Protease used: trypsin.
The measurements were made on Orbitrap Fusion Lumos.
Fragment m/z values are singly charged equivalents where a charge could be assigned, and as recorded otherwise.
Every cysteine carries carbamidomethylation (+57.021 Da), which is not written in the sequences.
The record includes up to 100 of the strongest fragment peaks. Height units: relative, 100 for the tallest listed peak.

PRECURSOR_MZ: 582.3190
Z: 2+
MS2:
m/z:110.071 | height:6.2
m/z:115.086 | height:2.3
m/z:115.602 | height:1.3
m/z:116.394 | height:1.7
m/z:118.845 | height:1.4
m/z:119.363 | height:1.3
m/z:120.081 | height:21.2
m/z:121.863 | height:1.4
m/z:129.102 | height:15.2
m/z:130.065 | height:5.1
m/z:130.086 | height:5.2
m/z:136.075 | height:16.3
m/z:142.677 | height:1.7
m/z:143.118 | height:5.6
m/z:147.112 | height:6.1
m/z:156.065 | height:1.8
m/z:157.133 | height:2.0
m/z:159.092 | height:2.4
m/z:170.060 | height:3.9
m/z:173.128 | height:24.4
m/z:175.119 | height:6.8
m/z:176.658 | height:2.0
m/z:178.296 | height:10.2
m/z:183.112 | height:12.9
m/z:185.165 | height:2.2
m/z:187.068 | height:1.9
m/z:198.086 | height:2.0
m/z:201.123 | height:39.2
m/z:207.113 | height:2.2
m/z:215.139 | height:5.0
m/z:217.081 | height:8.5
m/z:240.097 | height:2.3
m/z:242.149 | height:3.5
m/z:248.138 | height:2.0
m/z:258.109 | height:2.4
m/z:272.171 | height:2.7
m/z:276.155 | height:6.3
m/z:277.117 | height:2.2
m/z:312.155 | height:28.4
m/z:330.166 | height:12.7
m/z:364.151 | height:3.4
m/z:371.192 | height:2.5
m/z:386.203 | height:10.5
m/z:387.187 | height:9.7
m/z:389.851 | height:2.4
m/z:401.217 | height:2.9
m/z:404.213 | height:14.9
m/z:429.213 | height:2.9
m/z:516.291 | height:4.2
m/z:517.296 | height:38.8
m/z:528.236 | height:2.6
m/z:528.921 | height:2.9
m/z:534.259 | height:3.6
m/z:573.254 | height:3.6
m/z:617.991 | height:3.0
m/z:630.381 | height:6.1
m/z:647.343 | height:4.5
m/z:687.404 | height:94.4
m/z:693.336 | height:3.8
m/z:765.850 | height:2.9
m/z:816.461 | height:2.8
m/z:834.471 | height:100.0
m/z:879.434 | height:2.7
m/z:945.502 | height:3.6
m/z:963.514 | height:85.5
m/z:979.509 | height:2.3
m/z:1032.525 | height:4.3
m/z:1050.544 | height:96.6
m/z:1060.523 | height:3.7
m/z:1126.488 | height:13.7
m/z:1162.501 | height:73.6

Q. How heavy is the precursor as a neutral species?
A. Multiplying (m/z − 1.00728) by 2 gives a neutral mass of 1162.623 Da.

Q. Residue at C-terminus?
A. Lysine (K)

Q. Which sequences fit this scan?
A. LSEFGLIQEK 99%

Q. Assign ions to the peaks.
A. 120.081 [immonium F], 129.102 [y1-H2O], 130.086 [y1-NH3], 147.112 [y1], 173.128 [a2], 183.112 [b2-H2O], 201.123 [b2], 217.081 [internal SE], 240.097 [internal QE-H2O], 242.149 [internal IQ], 258.109 [internal QE], 276.155 [y2], 277.117 [internal EF], 312.155 [b3-H2O], 330.166 [b3], 364.151 [internal SEF], 371.192 [internal IQE], 386.203 [y3-H2O], 387.187 [y3-NH3], 404.213 [y3], 517.296 [y4], 534.259 [b5], 630.381 [y5], 647.343 [b6], 687.404 [y6], 816.461 [y7-H2O], 834.471 [y7], 945.502 [y8-H2O], 963.514 [y8], 1050.544 [y9]

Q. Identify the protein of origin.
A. Complex I assembly factor ACAD9, mitochondrial (ACAD9, Q9H845), residues 336 to 345.

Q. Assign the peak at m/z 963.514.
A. The annotation at m/z 963.514 is y8, which stands for the last 8 residues (EFGLIQEK), charge 1+.

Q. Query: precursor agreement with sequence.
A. The deviation from the calculated m/z of 582.3190 is 0.0 ppm.

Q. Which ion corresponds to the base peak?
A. That's y7 at m/z 834.471, in other words the last 7 residues (FGLIQEK), charge 1+.